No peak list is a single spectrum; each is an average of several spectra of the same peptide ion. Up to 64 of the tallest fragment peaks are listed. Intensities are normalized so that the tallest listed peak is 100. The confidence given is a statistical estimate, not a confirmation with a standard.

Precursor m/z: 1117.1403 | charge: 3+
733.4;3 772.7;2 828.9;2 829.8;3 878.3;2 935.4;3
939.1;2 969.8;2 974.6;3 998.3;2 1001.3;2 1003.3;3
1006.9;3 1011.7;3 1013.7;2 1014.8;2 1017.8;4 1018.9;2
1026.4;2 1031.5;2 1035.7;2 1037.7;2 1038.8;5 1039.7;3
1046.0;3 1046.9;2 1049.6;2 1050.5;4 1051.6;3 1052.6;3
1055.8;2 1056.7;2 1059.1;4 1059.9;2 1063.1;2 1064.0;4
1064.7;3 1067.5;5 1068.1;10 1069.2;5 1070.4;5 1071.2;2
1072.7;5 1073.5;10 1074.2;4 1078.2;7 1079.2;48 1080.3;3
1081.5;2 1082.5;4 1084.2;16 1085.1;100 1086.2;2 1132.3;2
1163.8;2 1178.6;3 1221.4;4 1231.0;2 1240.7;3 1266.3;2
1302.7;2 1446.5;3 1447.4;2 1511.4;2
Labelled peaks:
733.4 y6
935.4 y8
1050.5 y9
1051.6 y9 isotope
1064.0 y18-H3PO4 2+
1068.1 b18-H2O 2+
Candidates, best first:
1) TTENNNHSLNDNQLLNYS[Phospho]FDMAKEDEGR (good)
Chemical formula: C134H206N41O56PS | Calculated monoisotopic mass: 3348.3990 Da | Explained intensity: 7% | Bond coverage: 3 of 27 | Stretches of unproven order: T1-F19, M21-A22, K23-R28

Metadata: The sample is from Plasmodium falciparum. Acquired with CID fragmentation. Fragment tolerance: 0.5 m/z.